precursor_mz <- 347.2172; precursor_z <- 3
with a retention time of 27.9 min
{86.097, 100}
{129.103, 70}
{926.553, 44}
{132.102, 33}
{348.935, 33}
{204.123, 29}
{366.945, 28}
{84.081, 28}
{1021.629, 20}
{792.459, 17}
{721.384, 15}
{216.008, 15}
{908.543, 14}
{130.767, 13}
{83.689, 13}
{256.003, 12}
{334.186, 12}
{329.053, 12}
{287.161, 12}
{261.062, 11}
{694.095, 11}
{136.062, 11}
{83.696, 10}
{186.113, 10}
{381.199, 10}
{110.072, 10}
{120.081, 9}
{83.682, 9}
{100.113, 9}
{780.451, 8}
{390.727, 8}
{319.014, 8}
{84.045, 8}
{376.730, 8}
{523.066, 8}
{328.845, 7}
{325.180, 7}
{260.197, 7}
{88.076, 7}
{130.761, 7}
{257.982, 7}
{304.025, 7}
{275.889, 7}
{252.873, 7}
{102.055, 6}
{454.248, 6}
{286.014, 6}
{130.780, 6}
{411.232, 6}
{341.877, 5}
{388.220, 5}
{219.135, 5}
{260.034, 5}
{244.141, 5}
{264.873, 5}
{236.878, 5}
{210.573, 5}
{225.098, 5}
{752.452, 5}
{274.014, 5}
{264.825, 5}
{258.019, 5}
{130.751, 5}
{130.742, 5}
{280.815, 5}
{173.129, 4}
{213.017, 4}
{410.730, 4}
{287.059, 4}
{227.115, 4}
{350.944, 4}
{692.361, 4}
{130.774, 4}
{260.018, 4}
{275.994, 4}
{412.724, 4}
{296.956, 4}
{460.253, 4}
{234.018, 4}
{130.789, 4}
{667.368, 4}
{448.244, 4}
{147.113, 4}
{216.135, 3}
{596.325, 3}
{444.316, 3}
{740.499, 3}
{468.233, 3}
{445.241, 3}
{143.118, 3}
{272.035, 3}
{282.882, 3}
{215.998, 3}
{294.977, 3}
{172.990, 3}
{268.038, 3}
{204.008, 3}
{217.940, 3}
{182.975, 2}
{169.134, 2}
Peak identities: 132.10: y1 +L | 260.20: y2 +K | 444.32: y4 +AL | 244.14: b2 +SR | 381.20: b3 +H | 468.23: b4 +S | 596.33: b5 +K | 667.37: b6 +A | 334.19: b6^2 | 780.45: b7 +L | 390.73: b7^2 | 908.54: b8 +K | 227.12: b2-17 | 325.18: b6-18^2 | 752.45: a7 | 84.08: imm. K-17 | 86.10: imm. L/I | 110.07: imm. H
Peptide: SRHSKALKL
Est. probability: 0.99
Modifications: none
Explained intensity: 28%
Bonds covered: 7 of 8
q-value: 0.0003
Neutral mass: 1038.630 Da
Order not shown by the fragments: S1-R2

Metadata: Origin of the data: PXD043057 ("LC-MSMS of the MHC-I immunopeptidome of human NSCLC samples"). The sample was sourced from Homo sapiens. These are peptides measured without any protease digest. The instrument was orbitrap.